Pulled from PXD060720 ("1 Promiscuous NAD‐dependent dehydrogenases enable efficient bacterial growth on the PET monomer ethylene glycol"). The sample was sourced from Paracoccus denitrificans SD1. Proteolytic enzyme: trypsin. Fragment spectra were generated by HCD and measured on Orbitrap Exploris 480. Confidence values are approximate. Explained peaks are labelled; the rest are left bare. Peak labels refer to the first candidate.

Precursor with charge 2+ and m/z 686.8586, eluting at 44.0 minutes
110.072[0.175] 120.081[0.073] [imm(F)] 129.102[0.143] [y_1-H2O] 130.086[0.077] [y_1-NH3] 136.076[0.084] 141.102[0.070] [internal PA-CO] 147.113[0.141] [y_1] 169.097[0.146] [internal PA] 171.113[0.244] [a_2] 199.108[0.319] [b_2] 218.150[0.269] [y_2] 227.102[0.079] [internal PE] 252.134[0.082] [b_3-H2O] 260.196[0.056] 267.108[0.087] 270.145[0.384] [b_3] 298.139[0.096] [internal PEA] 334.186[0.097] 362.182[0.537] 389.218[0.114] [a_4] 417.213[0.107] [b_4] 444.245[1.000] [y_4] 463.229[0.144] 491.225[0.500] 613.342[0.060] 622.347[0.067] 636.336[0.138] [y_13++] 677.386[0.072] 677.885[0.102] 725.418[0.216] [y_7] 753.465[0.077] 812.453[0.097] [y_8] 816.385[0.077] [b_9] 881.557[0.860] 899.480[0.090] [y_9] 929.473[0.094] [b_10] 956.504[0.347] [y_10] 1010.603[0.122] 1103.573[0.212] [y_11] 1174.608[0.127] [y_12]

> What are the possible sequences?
{"TPAFGSSPAIPEAK": 0.99}

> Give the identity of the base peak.
That's y_4 at m/z 444.245, in other words the last 4 residues (PEAK), charge 1+.

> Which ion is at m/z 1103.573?
m/z 1103.573 is due to y_11, that is, the last 11 residues (FGSSPAIPEAK), charge 1+.